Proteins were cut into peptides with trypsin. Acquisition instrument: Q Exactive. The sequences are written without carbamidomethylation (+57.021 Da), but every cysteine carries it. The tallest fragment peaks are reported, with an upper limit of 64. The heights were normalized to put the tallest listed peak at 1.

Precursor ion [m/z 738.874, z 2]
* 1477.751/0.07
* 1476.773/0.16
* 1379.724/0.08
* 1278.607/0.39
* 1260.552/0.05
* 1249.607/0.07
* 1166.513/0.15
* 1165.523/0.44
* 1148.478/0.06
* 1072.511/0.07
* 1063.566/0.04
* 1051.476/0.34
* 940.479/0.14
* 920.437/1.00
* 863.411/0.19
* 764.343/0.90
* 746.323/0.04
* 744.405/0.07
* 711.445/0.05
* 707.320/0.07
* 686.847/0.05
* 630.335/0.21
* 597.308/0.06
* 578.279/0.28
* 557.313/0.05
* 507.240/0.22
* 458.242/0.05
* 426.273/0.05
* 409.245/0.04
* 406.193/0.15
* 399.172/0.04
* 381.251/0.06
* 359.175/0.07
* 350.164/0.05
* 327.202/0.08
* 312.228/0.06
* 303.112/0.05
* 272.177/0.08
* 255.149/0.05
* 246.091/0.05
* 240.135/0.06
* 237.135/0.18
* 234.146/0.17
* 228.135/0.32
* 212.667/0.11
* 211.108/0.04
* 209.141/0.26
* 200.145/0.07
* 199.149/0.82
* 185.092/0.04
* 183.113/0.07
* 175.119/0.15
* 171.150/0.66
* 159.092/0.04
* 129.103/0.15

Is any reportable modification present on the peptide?
Nope.

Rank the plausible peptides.
VVLNMGVGEATGDSK (near certain)

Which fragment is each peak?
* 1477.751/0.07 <n/a>
* 1476.773/0.16 <n/a>
* 1379.724/0.08 <n/a>
* 1278.607/0.39 <y_13>
* 1260.552/0.05 <n/a>
* 1249.607/0.07 <n/a>
* 1166.513/0.15 <n/a>
* 1165.523/0.44 <y_12>
* 1148.478/0.06 <y_12-NH3>
* 1072.511/0.07 <n/a>
* 1063.566/0.04 <n/a>
* 1051.476/0.34 <y_11>
* 940.479/0.14 <n/a>
* 920.437/1.00 <y_10>
* 863.411/0.19 <y_9>
* 764.343/0.90 <y_8>
* 746.323/0.04 <y_8-H2O>
* 744.405/0.07 <n/a>
* 711.445/0.05 <n/a>
* 707.320/0.07 <y_7>
* 686.847/0.05 <n/a>
* 630.335/0.21 <n/a>
* 597.308/0.06 <b_6-NH3>
* 578.279/0.28 <y_6>
* 557.313/0.05 <b_5>
* 507.240/0.22 <y_5>
* 458.242/0.05 <VLNM internal>
* 426.273/0.05 <b_4>
* 409.245/0.04 <b_4-NH3>
* 406.193/0.15 <y_4>
* 399.172/0.04 <n/a>
* 381.251/0.06 <n/a>
* 359.175/0.07 <LNM internal>
* 350.164/0.05 <n/a>
* 327.202/0.08 <VLN internal>
* 312.228/0.06 <b_3>
* 303.112/0.05 <NMG internal>
* 272.177/0.08 <n/a>
* 255.149/0.05 <n/a>
* 246.091/0.05 <NM internal>
* 240.135/0.06 <n/a>
* 237.135/0.18 <n/a>
* 234.146/0.17 <y_2>
* 228.135/0.32 <LN internal>
* 212.667/0.11 <n/a>
* 211.108/0.04 <n/a>
* 209.141/0.26 <n/a>
* 200.145/0.07 <n/a>
* 199.149/0.82 <n/a>
* 185.092/0.04 <n/a>
* 183.113/0.07 <n/a>
* 175.119/0.15 <n/a>
* 171.150/0.66 <a_2>
* 159.092/0.04 <n/a>
* 129.103/0.15 <y_1-H2O>